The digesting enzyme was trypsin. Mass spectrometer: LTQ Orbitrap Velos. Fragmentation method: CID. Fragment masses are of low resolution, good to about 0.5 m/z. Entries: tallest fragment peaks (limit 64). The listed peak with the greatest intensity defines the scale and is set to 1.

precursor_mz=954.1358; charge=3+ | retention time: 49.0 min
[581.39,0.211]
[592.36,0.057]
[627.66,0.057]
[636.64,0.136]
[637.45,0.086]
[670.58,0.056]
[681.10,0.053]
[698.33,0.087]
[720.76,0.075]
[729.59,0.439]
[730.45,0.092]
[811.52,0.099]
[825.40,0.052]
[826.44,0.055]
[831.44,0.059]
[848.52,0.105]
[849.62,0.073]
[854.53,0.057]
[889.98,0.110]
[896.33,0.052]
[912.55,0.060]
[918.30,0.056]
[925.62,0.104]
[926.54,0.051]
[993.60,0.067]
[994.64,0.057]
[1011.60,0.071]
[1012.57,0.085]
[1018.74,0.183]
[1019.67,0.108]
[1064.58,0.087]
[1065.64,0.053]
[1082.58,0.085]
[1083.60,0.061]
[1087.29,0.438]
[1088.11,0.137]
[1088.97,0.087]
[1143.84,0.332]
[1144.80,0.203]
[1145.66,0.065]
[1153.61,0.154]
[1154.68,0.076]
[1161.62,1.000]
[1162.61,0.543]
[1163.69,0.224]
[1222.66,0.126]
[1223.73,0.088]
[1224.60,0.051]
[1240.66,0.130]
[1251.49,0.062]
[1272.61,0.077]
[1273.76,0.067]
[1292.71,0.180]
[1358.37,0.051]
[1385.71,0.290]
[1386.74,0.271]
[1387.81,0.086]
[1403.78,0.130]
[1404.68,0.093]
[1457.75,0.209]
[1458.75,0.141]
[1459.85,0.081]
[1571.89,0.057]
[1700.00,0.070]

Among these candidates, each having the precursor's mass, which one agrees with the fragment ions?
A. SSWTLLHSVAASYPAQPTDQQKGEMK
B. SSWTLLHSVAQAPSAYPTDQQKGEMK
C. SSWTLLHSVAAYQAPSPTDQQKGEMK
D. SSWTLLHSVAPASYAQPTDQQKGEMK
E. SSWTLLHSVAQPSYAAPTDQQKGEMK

Chosen: A (SSWTLLHSVAASYPAQPTDQQKGEMK). b and y ions with a match: 25 for A, 18 for B, 19 for C, 19 for D and 18 for E.

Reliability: high, 99%
Annotated peaks: 1161.62 -> y10 | 1162.61 -> y10 M+1 | 729.59 -> y13 2+ | 1087.29 -> y20 2+ | 1143.84 -> y21 2+ | 1385.71 -> b13-H2O | 1386.74 -> b13-H2O M+1 | 581.39 -> y10 2+ | 1457.75 -> y13 | 1018.74 -> y19 2+ | 1153.61 -> b11 | 1458.75 -> y13 M+1 | 1403.78 -> b13 | 1240.66 -> b12 | 1222.66 -> b12-H2O | 889.98 -> y16 2+ or b17-H2O 2+ | 848.52 -> y7 | 925.62 -> y17 2+ | 1404.68 -> b13 M+1 | 1223.73 -> b12-H2O M+1 | 1064.58 -> y9 | 1082.58 -> b10 | 1272.61 -> y11-NH3 | 1154.68 -> b11 M+1 | 849.62 -> y7 M+1 | 1011.60 -> b9 | 1700.00 -> b16 | 1273.76 -> y11-NH3 M+1 | 993.60 -> b9-H2O | 1083.60 -> b10 M+1 | 912.55 -> b8 | 831.44 -> y7-NH3 | 592.36 -> y5 | 854.53 -> y15 2+ | 1571.89 -> b15 | 1065.64 -> y9 M+1 | 681.10 -> y12 2+ | 825.40 -> b7